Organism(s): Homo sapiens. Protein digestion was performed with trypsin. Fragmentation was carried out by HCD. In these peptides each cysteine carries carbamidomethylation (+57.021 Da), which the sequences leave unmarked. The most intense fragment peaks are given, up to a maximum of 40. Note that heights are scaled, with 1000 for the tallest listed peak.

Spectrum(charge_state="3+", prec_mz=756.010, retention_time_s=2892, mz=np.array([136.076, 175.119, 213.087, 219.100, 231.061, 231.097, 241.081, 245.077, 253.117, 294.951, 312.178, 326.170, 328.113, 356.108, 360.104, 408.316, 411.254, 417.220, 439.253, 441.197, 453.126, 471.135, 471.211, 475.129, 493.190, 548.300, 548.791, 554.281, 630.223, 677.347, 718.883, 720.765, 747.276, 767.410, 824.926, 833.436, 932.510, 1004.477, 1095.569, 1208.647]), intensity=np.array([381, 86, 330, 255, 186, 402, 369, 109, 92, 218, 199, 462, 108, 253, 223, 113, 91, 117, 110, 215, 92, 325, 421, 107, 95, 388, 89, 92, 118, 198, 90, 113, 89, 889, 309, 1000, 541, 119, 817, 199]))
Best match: EEDDEDPDLIYVGVEHVHR - 99%
Modified residues: none; Calculated mass: 2265.0186 Da; Bonds covered: 13 of 18; Neutral mass: 2265.008 Da; Order not fixed by the main ion series: D3-E5, D8-L9, G13-V14
Matched peaks:
833.436,y7
767.410,y13++
1095.569,y9
932.510,y8
326.170,int PDL
231.097,a2
548.300,y4
136.076,Imm-Y
241.081,b2-H2O
213.087,int DP
471.135,b4-H2O
824.926,y14++
356.108,b3-H2O
360.104,int EDD
441.197,int DPDL
312.178,y2
1208.647,y10
677.347,y5
231.061,int DD
1004.477,y17++
417.220,y7++
439.253,int PDLI
245.077,int ED
328.113,int DPD
475.129,int DDED
411.254,y3
718.883,y12++
175.119,y1